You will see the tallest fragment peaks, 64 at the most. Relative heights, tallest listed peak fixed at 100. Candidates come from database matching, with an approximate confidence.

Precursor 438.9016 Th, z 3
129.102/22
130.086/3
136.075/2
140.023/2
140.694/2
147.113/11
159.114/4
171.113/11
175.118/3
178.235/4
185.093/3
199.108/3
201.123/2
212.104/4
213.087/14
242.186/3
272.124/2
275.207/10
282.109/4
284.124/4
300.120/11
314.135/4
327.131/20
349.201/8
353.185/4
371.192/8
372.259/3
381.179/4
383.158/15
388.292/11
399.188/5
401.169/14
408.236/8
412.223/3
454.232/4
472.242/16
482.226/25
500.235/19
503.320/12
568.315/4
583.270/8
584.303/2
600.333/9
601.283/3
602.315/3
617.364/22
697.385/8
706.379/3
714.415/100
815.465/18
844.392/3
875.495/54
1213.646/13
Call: TPDSVTPNDLKK
Confidence: 0.99
Mods: none; Bond coverage: 11 of 11; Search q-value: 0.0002; Protein match: ABC-type glutathione-S-conjugate transporter (LOC113497341, A0A7E5VWF1); Taxon: Trichoplusia ni; Observed mass: 1313.683 Da; Order taken from the database: none
Peak assignments:
147.11  y1
275.21  y2
388.29  y3
503.32  y4
617.36  y5
714.42  y6
815.47  y7
408.24  y7^2+
1213.65  y11
199.11  b2
314.14  b3
401.17  b4
500.24  b5
601.28  b6
129.10  y1-H2O
130.09  y1-NH3
600.33  y5-NH3
697.39  y6-NH3
349.20  y6-NH3^2+
383.16  b4-H2O
482.23  b5-H2O
583.27  b6-H2O
171.11  a2
472.24  a5
185.09  PD-CO internal
201.12  VT internal
212.10  PN internal
213.09  PD internal
242.19  LK internal
282.11  PDS-H2O internal
300.12  PDS internal
327.13  PND internal
399.19  PDSV internal
412.22  VTPN internal

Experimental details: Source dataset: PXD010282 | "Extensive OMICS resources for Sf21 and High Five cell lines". The study covers Spodoptera frugiperda and Trichoplusia ni. Recorded for this sample: strain: High Five; material: cells; extract: tryptic peptides, high pH reversed-phase prefractionated; method: MaxQuant Andromeda peak list, HCD FTMS. Peptides were generated by digestion with trypsin. Fragment m/z values are singly charged equivalents where a charge could be assigned, and as recorded otherwise.